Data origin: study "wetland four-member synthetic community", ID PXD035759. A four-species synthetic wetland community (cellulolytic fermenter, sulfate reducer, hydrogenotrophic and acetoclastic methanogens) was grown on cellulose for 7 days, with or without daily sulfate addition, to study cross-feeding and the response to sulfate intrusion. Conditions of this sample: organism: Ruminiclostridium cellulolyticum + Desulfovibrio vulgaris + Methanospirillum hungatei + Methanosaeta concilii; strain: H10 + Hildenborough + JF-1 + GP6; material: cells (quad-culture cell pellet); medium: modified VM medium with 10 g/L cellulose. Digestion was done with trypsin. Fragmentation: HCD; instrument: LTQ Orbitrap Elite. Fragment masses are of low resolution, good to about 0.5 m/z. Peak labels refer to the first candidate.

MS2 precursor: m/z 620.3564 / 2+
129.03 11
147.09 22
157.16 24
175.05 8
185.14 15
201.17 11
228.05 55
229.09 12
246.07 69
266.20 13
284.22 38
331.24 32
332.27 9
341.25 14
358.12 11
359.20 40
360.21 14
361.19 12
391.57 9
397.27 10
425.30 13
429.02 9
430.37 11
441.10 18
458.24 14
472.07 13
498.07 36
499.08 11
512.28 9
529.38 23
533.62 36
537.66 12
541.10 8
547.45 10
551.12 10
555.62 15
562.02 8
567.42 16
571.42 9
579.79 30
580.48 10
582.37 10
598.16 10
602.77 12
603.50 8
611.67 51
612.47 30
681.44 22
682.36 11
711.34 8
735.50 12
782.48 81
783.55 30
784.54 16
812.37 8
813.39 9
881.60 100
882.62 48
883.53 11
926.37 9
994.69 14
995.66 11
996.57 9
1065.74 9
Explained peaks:
m/z 284.22: y2 +HK
m/z 397.27: y3 +I
m/z 567.42: y5 +GL
m/z 681.44: y6 +N
m/z 782.48: y7 +T
m/z 881.60: y8 +V
m/z 994.69: y9 +I
m/z 498.07: y9++
m/z 1065.74: y10 +A
m/z 533.62: y10++
m/z 175.05: b2 +SS
m/z 246.07: b3 +A
m/z 359.20: b4 +I
m/z 458.24: b5 +V
m/z 547.45: b11++
m/z 266.20: y2-H2O
m/z 157.16: b2-H2O
m/z 228.05: b3-H2O
m/z 341.25: b4-H2O
m/z 331.24: a4
m/z 430.37: a5
m/z 147.09: a2 or y1
m/z 611.67: prec-H2O++
m/z 360.21: b4 isotope
m/z 682.36: y6 isotope
m/z 783.55: y7 isotope
m/z 882.62: y8 isotope
m/z 995.66: y9 isotope
Suggested sequence: SSAIVTNGLIHK
Estimated probability: 99%
PTMs: none
Monoisotopic mass: 1238.6983 Da
Mass error: -0.0 ppm
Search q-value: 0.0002
Protein: Inositol-1-monophosphatase (Ccel_2471, B8I634)
Location: 243-254
Neutral mass: 1238.698 Da